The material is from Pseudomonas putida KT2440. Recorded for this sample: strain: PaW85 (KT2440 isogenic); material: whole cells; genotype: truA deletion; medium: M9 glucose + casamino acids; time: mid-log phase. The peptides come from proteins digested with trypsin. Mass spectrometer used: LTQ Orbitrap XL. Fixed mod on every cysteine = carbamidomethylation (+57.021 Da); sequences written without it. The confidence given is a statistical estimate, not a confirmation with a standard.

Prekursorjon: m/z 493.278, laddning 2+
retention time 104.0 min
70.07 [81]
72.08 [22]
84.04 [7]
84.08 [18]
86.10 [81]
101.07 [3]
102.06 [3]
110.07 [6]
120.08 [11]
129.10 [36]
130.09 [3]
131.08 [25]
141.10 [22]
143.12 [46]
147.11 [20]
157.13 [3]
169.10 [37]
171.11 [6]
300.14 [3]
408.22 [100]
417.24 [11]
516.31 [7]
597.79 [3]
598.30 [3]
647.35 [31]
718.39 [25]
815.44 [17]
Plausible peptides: {"GIPAMVAGAAK": "firm"}
PTMs: none
Chemical formula: C43H76N12O12S
Matched intensity: 90%
Bonds covered: 6 of 10
Source protein: Chaperone protein HscA homolog (hscA, Q88PK4)
Protein's organism: Pseudomonas putida
Order not shown by the fragments: G1-I2, A7-A10
Peaks accounted for: y1 at 147.11, y5 at 417.24, y6 at 516.31, y7 at 647.35, y8 at 718.39, y9 at 815.44, y9 2+ at 408.22, b2 at 171.11, y1-H2O at 129.10, y1-NH3 at 130.09, a2 at 143.12, internal-PA-CO at 141.10, internal-PA at 169.10, internal-PAM at 300.14, imm. P at 70.07, imm. V at 72.08, imm. K-NH3 at 84.08, imm. L/I at 86.10